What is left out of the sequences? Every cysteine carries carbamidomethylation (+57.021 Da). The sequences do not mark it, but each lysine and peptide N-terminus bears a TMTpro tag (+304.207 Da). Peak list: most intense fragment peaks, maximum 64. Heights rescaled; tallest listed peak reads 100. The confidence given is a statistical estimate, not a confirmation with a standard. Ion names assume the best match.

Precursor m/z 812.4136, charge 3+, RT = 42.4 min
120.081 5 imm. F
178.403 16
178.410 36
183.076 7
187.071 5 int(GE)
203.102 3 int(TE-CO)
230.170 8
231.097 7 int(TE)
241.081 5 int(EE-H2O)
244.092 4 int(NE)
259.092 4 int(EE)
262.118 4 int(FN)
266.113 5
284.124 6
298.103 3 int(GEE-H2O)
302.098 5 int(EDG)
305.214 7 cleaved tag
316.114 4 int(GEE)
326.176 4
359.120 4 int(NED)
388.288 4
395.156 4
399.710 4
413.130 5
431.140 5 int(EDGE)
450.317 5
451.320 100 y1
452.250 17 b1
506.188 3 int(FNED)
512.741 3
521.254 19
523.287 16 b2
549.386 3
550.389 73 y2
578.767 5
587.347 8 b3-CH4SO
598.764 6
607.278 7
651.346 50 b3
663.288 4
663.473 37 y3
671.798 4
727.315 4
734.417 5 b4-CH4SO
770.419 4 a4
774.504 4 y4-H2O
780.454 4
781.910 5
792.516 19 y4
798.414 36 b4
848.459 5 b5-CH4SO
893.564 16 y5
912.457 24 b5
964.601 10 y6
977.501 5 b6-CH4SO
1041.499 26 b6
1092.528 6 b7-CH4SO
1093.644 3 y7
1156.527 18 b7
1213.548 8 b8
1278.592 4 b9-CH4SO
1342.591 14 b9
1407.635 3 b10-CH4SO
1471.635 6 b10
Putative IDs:
- M[+15.9949]AQFNEDGEEATELVK	0.99
PTMs: oxidation on M1 | Molecular formula: C92[13C]14H169N21[15N]4O37S | Monoisotopic mass: 2434.2183 Da | Mass error: +0.3 ppm | Share of listed intensity explained: 78% | Bonds covered: 15 of 15 | From protein: Membrane-associated phosphatidylinositol transfer protein 2 (PITPNM2, Q9BZ72) | Taxon: Homo sapiens | Precursor neutral mass: 2434.219 Da | Stretches of unproven order: none

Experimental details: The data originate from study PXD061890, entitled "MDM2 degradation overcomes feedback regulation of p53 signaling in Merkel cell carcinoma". Source organism: Homo sapiens. enzyme=trypsin. Fragmentation: HCD; instrument: Orbitrap Fusion Lumos.